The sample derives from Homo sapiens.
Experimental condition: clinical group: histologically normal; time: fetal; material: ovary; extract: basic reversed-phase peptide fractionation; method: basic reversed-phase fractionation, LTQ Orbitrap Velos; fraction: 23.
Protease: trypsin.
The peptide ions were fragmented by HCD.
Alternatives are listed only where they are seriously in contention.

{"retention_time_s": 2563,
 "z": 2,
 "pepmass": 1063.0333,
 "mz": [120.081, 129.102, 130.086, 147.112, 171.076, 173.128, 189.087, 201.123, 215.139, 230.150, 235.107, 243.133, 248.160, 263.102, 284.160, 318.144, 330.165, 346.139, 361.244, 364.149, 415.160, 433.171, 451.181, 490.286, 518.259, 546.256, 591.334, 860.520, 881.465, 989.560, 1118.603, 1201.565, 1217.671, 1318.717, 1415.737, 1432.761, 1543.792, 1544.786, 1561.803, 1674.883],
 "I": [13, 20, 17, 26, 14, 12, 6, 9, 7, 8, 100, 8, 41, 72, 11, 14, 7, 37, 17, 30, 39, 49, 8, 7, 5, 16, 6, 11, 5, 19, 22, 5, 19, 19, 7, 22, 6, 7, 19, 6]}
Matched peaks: 147.11 -> y1 | 248.16 -> y2 | 361.24 -> y3 | 490.29 -> y4 | 591.33 -> y5 | 860.52 -> y7 | 989.56 -> y8 | 1118.60 -> y9 | 1217.67 -> y10 | 1318.72 -> y11 | 1432.76 -> y12 | 1561.80 -> y13 | 1674.88 -> y14 | 881.47 -> y15^2+ | 263.10 -> b2 | 364.15 -> b3 | 451.18 -> b4 | 129.10 -> y1-H2O | 130.09 -> y1-NH3 | 230.15 -> y2-H2O | 1415.74 -> y12-NH3 | 1543.79 -> y13-H2O | 1544.79 -> y13-NH3 | 346.14 -> b3-H2O | 433.17 -> b4-H2O | 546.26 -> b5-H2O | 235.11 -> a2 | 171.08 -> int TS-H2O | 173.13 -> int SL-CO | 189.09 -> int TS | 201.12 -> int SL | 215.14 -> int LT | 243.13 -> int LE | 330.17 -> int SLE | 120.08 -> imm. F
Call: DFTSLENTVEERLTELTK
How sure: secure
Mods: none; Chemical formula: C91H149N23O35; Monoisotopic mass: 2124.0586 Da; Share of listed intensity explained: 90%; Precursor neutral mass: 2124.052 Da; Order not fixed by the main ion series: D1-F2, R12-L13